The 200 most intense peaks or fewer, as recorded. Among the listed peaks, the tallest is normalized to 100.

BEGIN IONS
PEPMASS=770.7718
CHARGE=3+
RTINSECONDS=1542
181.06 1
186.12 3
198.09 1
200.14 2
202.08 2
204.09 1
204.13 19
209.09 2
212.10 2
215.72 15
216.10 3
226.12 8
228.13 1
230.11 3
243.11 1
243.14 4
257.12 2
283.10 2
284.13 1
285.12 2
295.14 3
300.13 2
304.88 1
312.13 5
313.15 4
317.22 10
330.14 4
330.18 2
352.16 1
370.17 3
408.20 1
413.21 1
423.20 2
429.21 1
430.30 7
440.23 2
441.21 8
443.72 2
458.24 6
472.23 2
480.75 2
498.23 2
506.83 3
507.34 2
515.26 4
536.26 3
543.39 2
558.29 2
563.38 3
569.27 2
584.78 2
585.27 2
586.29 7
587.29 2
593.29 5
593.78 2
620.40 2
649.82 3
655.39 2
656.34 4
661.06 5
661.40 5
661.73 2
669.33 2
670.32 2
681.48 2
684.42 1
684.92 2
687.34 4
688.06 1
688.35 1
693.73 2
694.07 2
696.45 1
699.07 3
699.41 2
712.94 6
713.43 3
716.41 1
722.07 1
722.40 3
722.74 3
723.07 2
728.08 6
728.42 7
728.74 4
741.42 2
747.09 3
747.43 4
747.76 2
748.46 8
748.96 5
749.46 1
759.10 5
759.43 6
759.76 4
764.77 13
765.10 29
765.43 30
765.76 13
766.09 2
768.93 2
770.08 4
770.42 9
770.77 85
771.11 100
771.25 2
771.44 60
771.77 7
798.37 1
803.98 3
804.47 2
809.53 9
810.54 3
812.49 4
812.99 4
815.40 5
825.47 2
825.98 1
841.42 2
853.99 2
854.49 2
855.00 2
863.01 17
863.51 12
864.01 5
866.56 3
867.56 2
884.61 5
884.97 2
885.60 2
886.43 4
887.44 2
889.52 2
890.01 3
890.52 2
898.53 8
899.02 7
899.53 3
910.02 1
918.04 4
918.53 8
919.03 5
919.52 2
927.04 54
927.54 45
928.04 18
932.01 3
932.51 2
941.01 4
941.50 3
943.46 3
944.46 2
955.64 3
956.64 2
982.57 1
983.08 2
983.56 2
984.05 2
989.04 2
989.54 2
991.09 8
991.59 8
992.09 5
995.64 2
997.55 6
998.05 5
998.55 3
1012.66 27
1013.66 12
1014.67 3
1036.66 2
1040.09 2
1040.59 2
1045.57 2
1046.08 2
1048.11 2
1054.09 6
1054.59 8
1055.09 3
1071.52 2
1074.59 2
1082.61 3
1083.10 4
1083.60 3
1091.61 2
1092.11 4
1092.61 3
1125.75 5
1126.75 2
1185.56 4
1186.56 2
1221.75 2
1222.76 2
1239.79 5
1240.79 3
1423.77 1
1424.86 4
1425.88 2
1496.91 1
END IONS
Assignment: AGSNKGATQAGQNIGAGRKILLGK - almost certain, 99%
Error: +0.3 ppm; Matched intensity: 83%; Backbone bonds with an ion: 21 of 23; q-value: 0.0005; Observed mass: 2309.294 Da
Annotation:
* 186.12 = y2-H2O
* 198.09 = b3-H2O
* 200.14 = internal-NI-CO
* 202.08 = internal-SN
* 204.13 = y2
* 212.10 = internal-TQ-H2O
* 216.10 = b3
* 228.13 = internal-NI
* 230.11 = internal-TQ
* 243.11 = internal-QN
* 243.14 = internal-NK
* 257.12 = internal-QAG
* 300.13 = internal-GQN
* 312.13 = b4-H2O
* 317.22 = y3
* 330.14 = b4
* 330.18 = internal-SNK
* 408.20 = b9 2+
* 413.21 = internal-GQNI
* 430.30 = y4
* 440.23 = b5-H2O
* 441.21 = b5-NH3
* 443.72 = b10 2+
* 458.24 = b5
* 472.23 = b11 2+
* 498.23 = b6-NH3
* 506.83 = y10 2+
* 515.26 = b6
* 536.26 = b12 2+
* 543.39 = y5
* 563.38 = y11 2+
* 569.27 = b7-NH3
* 584.78 = b13-NH3 2+
* 586.29 = b7
* 587.29 = b7 13C
* 593.29 = b13 2+
* 593.78 = b13 2+ 13C
* 620.40 = y12 2+
* 649.82 = b14 2+
* 669.33 = b8-H2O
* 670.32 = b8-NH3
* 684.42 = y13 2+
* 684.92 = y13 2+ 13C
* 687.34 = b8
* 688.35 = b8 13C
* 699.07 = y21 3+
* 699.41 = y21 3+ 13C
* 712.94 = y14 2+
* 728.08 = y22 3+
* 728.42 = y22 3+ 13C
* 747.09 = y23 3+
* 747.43 = y23 3+ 13C
* 747.76 = y23 3+ 13C2
* 748.46 = y15 2+
* 748.96 = y15 2+ 13C
* 749.46 = y15 2+ 13C2
* 764.77 = precursor-H2O 3+
* 765.10 = precursor-NH3 3+
* 765.43 = precursor-NH3 3+ 13C
* 765.76 = precursor-NH3 3+ 13C2
* 766.09 = precursor-NH3 3+ 13C3
* 770.77 = precursor 3+
* 771.11 = precursor 3+ 13C
* 771.44 = precursor 3+ 13C2
* 798.37 = b9-NH3
* 803.98 = y16-NH3 2+
* 812.49 = y16 2+
* 812.99 = y16 2+ 13C
* 815.40 = b9
* 854.49 = y17-NH3 2+
* 855.00 = y17-NH3 2+ 13C
* 863.01 = y17 2+
* 863.51 = y17 2+ 13C
* 864.01 = y17 2+ 13C2
* 884.61 = y8
* 886.43 = b10
* 887.44 = b10 13C
* 889.52 = y18-H2O 2+
* 890.01 = y18-NH3 2+
* 890.52 = y18-NH3 2+ 13C
* 898.53 = y18 2+
* 899.02 = y18 2+ 13C
* 899.53 = y18 2+ 13C2
* 918.04 = y19-H2O 2+
* 918.53 = y19-NH3 2+
* 919.03 = y19-NH3 2+ 13C
* 919.52 = y19-NH3 2+ 13C2
* 927.04 = y19 2+
* 927.54 = y19 2+ 13C
* 928.04 = y19 2+ 13C2
* 932.01 = b20-H2O 2+
* 932.51 = b20-H2O 2+ 13C
* 941.01 = b20 2+
* 941.50 = b20 2+ 13C
* 943.46 = b11
* 944.46 = b11 13C
* 955.64 = y9
* 956.64 = y9 13C
* 982.57 = y20-NH3 2+
* 983.08 = y20-NH3 2+ 13C
* 989.04 = b21-NH3 2+
* 989.54 = b21-NH3 2+ 13C
* 991.09 = y20 2+
* 991.59 = y20 2+ 13C
* 992.09 = y20 2+ 13C2
* 995.64 = y10-NH3
* 997.55 = b21 2+
* 998.05 = b21 2+ 13C
* 998.55 = b21 2+ 13C2
* 1012.66 = y10
* 1013.66 = y10 13C
* 1014.67 = y10 13C2
* 1045.57 = b22-NH3 2+
* 1046.08 = b22-NH3 2+ 13C
* 1048.11 = y21 2+
* 1054.09 = b22 2+
* 1054.59 = b22 2+ 13C
* 1055.09 = b22 2+ 13C2
* 1071.52 = b12
* 1082.61 = b23 2+
* 1083.10 = b23 2+ 13C
* 1083.60 = b23 2+ 13C2
* 1125.75 = y11
* 1126.75 = y11 13C
* 1185.56 = b13
* 1186.56 = b13 13C
* 1239.79 = y12
* 1240.79 = y12 13C
* 1424.86 = y14
* 1425.88 = y14 13C

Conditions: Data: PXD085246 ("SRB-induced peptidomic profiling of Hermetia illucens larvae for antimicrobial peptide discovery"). Sampled organism(s): Hermetia illucens. The study looks for antimicrobial peptides that black soldier fly larvae make when challenged with the sulfate-reducing bacterium Desulfovibrio vulgaris. Fifth-instar larvae injected with D. vulgaris were compared with untreated control larvae by peptidomics, and upregulated peptides were screened as antimicrobial candidates. Sample conditions: material: whole larvae; time: fifth-instar larvae, 24 h after challenge; treatment: untreated control; extract: 8 M urea lysate, ultrafiltration filtrate (peptides). Which protease was used? None; the peptides were measured undigested. Data were collected with HCD fragmentation on Q Exactive HF-X.